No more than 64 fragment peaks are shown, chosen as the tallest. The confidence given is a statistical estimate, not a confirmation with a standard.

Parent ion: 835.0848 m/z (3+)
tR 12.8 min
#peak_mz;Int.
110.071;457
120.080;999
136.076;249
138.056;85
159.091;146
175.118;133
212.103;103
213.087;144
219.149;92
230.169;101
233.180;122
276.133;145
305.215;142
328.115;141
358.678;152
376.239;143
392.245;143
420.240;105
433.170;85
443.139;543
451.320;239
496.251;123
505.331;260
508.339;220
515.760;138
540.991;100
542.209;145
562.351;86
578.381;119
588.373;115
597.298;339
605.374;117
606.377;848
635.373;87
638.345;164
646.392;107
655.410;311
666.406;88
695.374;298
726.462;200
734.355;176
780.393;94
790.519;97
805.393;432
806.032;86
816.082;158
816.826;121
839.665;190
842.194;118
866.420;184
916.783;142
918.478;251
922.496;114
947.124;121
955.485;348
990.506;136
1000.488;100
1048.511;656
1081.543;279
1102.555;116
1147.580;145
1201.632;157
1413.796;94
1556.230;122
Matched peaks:
mz,ion
175.12,y1 +R
496.25,y4 +YAS
597.30,y5 +T
734.36,y6 +H
805.39,y7 +A
918.48,y8 +L
1081.54,y9 +Y
392.25,b1 +[+304.2071]-S
505.33,b2 +L
606.38,b3 +T
1048.51,b7
1147.58,b8 +V
358.68,y6-H2O++
588.37,b3-H2O
578.38,a3
213.09,internal-PD
276.13,internal-FQ
328.12,internal-PDD
443.14,internal-PDDD
542.21,internal-PDDDV
110.07,imm. H
120.08,imm. F
136.08,imm. Y
305.22,whole tag
Peptide: [+304.2071]-SLTPDDDVFQYLAHTYASR 99%
Modified residues: a TMTpro tag on the N-terminus
Calculated monoisotopic mass: 2502.2352 Da
Precursor error: -1.0 ppm
Backbone bonds with an ion: 12 of 18

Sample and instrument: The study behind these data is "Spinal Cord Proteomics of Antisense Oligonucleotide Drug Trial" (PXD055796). Sample organism: Homo sapiens. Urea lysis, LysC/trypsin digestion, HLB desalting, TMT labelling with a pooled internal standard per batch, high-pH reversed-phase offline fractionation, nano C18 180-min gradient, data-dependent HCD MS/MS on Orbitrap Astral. Recorded for this sample: run type: fraction series; material: spinal cord tissue; extract: high-pH reversed-phase peptide fraction; fraction: 87. Digestion enzyme: trypsin. The fragmentation method was HCD, and the measurements were made on Orbitrap Astral.